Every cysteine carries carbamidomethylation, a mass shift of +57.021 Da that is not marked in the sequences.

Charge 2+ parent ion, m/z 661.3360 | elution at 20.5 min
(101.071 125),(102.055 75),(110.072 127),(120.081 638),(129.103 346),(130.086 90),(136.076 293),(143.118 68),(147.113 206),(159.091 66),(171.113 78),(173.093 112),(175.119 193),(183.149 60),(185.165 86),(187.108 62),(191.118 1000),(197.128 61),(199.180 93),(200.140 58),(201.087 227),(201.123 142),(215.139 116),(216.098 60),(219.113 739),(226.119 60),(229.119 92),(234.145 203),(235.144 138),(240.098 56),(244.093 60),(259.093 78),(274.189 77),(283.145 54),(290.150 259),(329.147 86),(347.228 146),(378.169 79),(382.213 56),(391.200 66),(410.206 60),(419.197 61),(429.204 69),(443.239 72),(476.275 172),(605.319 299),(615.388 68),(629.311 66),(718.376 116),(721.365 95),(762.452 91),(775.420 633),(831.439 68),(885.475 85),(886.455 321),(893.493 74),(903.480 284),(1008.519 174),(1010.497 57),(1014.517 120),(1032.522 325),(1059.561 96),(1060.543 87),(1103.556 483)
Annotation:
m/z 147.113: y1 +K
m/z 234.145: y2 +S
m/z 347.228: y3 +L
m/z 476.275: y4 +E
m/z 605.319: y5 +E
m/z 775.420: y7 +GI
m/z 903.480: y8 +Q
m/z 1032.522: y9 +E
m/z 1103.556: y10 +A
m/z 219.113: b2 +AF
m/z 290.150: b3 +A
m/z 419.197: b4 +E
m/z 129.103: y1-H2O
m/z 130.086: y1-NH3
m/z 885.475: y8-H2O
m/z 886.455: y8-NH3
m/z 443.239: y8-H2O^2
m/z 1014.517: y9-H2O
m/z 191.118: a2
m/z 391.200: a4
m/z 143.118: int GI-CO
m/z 171.113: int GI
m/z 173.093: int AE-CO
m/z 201.087: int AE
m/z 201.123: int LS
m/z 259.093: int EE
m/z 329.147: int AEQ
m/z 101.071: imm Q
m/z 102.055: imm E
m/z 120.081: imm F
Candidate: AFAEQGIEELSK
Probability: 99%
Other candidates: -
Formula: C58H92N14O21
Theoretical neutral mass: 1320.6561 Da
Error: +1.0 ppm
Intensity explained: 71%
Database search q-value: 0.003
Species: Vibrio cholerae
Precursor neutral mass: 1320.657 Da
Peptide ends: one end was not made by the enzyme
Order not shown by the fragments: A1-F2, G6-I7

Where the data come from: The sample analysed here came from Vibrio cholerae O1 biovar El Tor str. N16961. Cells lysed by French Press, membranes pelleted by ultracentrifugation, SDS-PAGE gel cut into 10 bands, in-gel trypsin digestion, nanoLC-MS/MS on Orbitrap Fusion Lumos, data-dependent acquisition. Sample details: strain: N16961; material: membrane fraction; fraction: gel band 10. The protein sample was treated with trypsin for digestion. Instrument = Orbitrap Fusion Lumos.